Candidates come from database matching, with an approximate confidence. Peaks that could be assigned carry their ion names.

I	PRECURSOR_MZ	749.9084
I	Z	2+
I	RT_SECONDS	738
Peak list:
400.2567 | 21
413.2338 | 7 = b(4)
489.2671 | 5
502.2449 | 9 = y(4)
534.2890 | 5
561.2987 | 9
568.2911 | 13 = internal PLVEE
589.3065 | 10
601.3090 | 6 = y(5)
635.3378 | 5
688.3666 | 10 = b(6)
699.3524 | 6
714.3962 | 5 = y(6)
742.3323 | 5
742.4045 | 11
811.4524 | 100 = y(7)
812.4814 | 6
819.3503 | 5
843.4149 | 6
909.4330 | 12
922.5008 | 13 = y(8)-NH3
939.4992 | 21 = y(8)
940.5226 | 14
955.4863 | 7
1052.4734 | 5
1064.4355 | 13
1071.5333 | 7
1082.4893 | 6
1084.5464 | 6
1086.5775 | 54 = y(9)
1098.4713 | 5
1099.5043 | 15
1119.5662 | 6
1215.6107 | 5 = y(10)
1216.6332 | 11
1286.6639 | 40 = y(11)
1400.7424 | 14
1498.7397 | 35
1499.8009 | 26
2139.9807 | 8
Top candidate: VLAEFQPLVEEPK [99%]
PTMs: none; Calculated monoisotopic mass: 1497.8079 Da; Backbone bonds with an ion: 8 of 12; Protein match: Albumin (Alb, P07724); Protein positions: 397-409; Species: Mus musculus; Measured neutral mass: 1497.802 Da; Cleavage: one end was not made by the enzyme; Order not fixed by the main ion series: V1-L2, E10-K13

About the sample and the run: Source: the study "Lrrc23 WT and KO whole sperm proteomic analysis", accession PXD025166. Species of origin: Mus musculus. The sample: material: sperm; genotype: wild type; extract: urea lysate, trypsin digest. Proteolysis: trypsin. These spectra were measured on timsTOF Pro.